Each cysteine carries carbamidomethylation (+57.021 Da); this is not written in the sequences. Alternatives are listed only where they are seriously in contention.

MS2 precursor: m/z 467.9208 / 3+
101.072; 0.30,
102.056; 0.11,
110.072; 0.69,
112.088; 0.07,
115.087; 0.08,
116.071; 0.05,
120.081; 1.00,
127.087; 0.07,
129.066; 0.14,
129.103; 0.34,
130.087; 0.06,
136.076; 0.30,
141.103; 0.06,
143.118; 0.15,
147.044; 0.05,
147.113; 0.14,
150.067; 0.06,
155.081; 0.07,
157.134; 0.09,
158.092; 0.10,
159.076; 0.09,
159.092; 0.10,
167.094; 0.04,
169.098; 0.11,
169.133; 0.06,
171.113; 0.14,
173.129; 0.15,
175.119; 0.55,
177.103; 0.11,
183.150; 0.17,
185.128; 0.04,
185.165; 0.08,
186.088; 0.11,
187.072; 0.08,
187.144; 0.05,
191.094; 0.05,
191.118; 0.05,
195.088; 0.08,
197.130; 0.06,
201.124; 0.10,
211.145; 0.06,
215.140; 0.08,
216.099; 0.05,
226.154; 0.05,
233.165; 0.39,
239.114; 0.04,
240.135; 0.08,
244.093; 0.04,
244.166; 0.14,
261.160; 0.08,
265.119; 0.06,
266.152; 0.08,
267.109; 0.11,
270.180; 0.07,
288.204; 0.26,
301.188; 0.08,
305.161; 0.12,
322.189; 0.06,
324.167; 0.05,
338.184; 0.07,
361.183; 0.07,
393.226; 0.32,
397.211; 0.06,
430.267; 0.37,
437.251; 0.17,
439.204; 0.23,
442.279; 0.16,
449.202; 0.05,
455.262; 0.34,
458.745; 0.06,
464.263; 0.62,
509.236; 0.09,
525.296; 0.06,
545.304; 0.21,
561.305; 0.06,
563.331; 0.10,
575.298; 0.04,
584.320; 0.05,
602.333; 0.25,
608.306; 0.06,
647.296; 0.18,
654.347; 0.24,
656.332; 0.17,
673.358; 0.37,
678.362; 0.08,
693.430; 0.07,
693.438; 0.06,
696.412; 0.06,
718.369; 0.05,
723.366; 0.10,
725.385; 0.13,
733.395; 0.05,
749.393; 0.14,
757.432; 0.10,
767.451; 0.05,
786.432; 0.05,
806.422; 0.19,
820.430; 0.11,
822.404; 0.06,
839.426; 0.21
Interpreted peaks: 102.056 = E immonium, 112.088 = R-NH3 immonium, 120.081 = F immonium, 158.092 = y1-NH3, 175.119 = y1, 226.154 = b2, 305.161 = y2-NH3, 322.189 = y2, 393.226 = y3, 397.211 = int(PDIA), 464.263 = y4, 563.331 = y5, 654.347 = b6, 725.385 = b7, 822.404 = b8-NH3, 839.426 = b8
Candidate: KPDIAEANVAAFR
Certainty: confident, 99%
Chemical formula: C62H100N18O19
Precursor error: -0.5 ppm
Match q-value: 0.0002
Protein: 2-oxoglutarate oxidoreductase subunit KorA (korA2, A0ABY3Z3J2)
Residues: 227-239
Protein's organism: Streptomyces rimosus

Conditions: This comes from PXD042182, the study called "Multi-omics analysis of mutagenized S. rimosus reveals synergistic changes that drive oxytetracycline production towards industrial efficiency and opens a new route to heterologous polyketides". The sample was prepared from Streptomyces rimosus subsp. rimosus. The sample: material: cells. The digestion used trypsin. Which instrument? Q Exactive HF. Where isotope peaks gave a fragment's charge, it was converted to its singly charged m/z.